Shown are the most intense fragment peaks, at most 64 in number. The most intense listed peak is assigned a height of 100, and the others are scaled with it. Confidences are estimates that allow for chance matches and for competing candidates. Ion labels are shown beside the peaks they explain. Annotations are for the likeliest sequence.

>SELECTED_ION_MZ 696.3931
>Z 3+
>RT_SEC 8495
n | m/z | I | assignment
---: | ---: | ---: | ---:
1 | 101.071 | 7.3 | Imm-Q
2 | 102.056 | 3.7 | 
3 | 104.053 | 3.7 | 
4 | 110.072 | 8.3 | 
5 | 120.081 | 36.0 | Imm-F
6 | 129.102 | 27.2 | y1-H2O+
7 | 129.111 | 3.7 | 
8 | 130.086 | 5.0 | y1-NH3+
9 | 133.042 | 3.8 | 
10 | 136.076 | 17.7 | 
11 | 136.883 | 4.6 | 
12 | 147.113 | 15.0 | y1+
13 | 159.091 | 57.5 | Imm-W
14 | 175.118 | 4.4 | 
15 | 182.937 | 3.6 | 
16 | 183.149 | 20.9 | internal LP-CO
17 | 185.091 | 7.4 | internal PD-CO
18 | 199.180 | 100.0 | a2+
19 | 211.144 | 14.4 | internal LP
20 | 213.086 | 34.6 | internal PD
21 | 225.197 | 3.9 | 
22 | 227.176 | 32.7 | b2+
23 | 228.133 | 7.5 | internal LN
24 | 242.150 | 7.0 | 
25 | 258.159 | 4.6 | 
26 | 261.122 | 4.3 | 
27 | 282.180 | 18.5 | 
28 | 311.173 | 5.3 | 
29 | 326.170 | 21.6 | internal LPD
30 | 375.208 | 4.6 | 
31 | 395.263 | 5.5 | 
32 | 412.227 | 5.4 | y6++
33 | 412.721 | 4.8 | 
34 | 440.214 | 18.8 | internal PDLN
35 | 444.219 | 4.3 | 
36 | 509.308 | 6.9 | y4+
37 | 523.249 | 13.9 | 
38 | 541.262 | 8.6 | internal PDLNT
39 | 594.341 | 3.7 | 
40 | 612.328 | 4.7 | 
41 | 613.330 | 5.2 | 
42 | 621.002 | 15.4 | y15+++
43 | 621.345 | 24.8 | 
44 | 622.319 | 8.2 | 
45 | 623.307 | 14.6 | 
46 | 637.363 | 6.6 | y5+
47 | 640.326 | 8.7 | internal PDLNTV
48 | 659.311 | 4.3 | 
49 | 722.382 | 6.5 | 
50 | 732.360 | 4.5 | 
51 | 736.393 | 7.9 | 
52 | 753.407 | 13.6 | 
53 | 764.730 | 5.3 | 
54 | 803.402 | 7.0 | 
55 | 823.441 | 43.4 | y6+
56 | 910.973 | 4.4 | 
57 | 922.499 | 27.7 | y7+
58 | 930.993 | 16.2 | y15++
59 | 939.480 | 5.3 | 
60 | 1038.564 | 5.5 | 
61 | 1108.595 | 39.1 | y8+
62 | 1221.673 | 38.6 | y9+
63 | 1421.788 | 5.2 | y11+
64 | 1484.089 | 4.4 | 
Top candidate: ILPDLNTVIWVWQSFKK
Confidence: 0.99
Modified residues: none; Molecular formula: C102H155N23O24; Monoisotopic mass: 2086.1615 Da; Precursor mass error: -1.9 ppm; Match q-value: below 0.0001; Source protein: Nucleolar pre-ribosomal-associated protein 1 (Urb1, Q571H0); Position in protein: 504-520; Organism: Mus musculus; Neutral mass: 2086.157 Da

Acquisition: The sample originates from Mus musculus. Recorded for this sample: strain: E14 embryonic stem cells; material: nuclear extract; genotype: endogenous N-terminal FLAG-HA-tagged Kat6b; treatment: FLAG affinity purification, bait KAT6B; extract: anti-FLAG pull-down eluate, in-gel trypsin digest. Proteolysis: trypsin. The mass spectrometer used was Orbitrap Fusion Lumos, with HCD as the fragmentation method.